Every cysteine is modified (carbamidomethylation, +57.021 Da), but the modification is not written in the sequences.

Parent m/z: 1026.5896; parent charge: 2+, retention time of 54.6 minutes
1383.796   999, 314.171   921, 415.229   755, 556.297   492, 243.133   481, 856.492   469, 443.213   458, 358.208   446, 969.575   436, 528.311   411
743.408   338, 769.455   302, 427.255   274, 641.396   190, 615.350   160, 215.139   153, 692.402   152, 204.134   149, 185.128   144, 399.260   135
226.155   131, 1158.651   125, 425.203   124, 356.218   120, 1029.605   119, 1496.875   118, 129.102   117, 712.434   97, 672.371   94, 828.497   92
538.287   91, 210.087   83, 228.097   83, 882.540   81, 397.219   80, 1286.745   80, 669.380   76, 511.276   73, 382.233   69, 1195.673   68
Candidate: IEALEIPKEFIGAIIGPGGK (confident, 99%)
Molecular formula: C96H158N22O27
Monoisotopic mass: 2051.1667 Da
Mass error: -1.0 ppm
Bond coverage: 16 of 19
Source protein: Polyribonucleotide nucleotidyltransferase (pnp, A0A2G9IGZ6)
Position in protein: 565-584
Peak annotations: {"204.134": "y2", "358.208": "y4", "415.229": "y5", "528.311": "y6", "641.396": "y7", "712.434": "y8", "769.455": "y9", "882.540": "y10", "1029.605": "y11", "1158.651": "y12", "1286.745": "y13", "1383.796": "y14", "692.402": "y14^2+", "1496.875": "y15", "243.133": "b2", "314.171": "b3", "427.255": "b4", "556.297": "b5", "669.380": "b6", "129.102": "y1-18", "538.287": "b5-18", "215.139": "a2", "399.260": "a4", "185.128": "internal AL", "226.155": "internal PK", "356.218": "internal LEI", "443.213": "internal EALE", "615.350": "internal PKEFI", "672.371": "internal PKEFIG"}

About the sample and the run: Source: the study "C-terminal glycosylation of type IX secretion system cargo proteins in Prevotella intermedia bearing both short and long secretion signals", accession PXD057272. The sample was prepared from Prevotella intermedia ATCC 25611 = DSM 20706. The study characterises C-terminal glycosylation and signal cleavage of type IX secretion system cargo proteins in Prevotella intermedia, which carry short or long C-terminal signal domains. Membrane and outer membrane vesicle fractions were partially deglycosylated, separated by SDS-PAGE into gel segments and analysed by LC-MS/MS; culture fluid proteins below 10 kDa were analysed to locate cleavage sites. Recorded for this sample: strain: ATCC 25611; medium: brain-heart infusion and tryptic soy broth with hemin, vitamin K and cysteine; time: 24 h growth. Digestion was done with trypsin. The spectra were recorded on Orbitrap Fusion Lumos.